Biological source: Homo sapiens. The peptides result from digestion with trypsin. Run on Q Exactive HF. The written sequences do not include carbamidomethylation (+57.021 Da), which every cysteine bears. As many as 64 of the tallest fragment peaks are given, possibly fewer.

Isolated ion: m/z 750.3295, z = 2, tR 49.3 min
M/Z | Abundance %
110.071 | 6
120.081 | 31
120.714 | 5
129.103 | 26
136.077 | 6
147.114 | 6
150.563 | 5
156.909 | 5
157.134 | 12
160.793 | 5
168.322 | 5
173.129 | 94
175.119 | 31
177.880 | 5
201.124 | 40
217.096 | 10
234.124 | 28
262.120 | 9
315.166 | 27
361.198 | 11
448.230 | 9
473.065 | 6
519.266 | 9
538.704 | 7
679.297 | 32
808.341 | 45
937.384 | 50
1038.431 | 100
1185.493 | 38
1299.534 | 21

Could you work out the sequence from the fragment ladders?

Precursor m/z 750.3295 at 2+ works out to 1498.644 Da neutral mass.

y-ion series, C-terminus onward, starting at 19.018 (water plus a proton):
y1 175.119: +156.101 = R
y2 361.198: +186.079 = W
y3 448.230: +87.032 = S
y4 519.266: +71.036 = A
y5 679.297: +160.031 = C(+57.02)
y6 808.341: +129.044 = E
y7 937.384: +129.043 = E
y8 1038.431: +101.047 = T
y9 1185.493: +147.062 = F
y10 1299.534: +114.041 = N
Intact peptide (MH+) less the final y ion: 200.12 = tentatively L/I + S, or T + V, order unknown

Reading from the N-terminal end, the b series starts at a proton (1.007):
b2 201.124: +200.117 = tentatively L/I + S, or T + V, order unknown
b3 315.166: +114.042 = N

What the steps support is [gap 200.117]NFTEECASWR; they leave the rest open.

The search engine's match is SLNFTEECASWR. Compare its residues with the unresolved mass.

The gap of 200.117 is SL, calculated 200.116.
The peptide's calculated mass is 1498.651 Da.

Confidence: near certain
Annotation:
* 120.081 = F immonium
* 173.129 = a2
* 175.119 = y1
* 201.124 = b2
* 234.124 = int NF-CO
* 262.120 = int NF
* 315.166 = b3
* 361.198 = y2
* 448.230 = y3
* 519.266 = y4
* 679.297 = y5
* 808.341 = y6
* 937.384 = y7
* 1038.431 = y8
* 1185.493 = y9
* 1299.534 = y10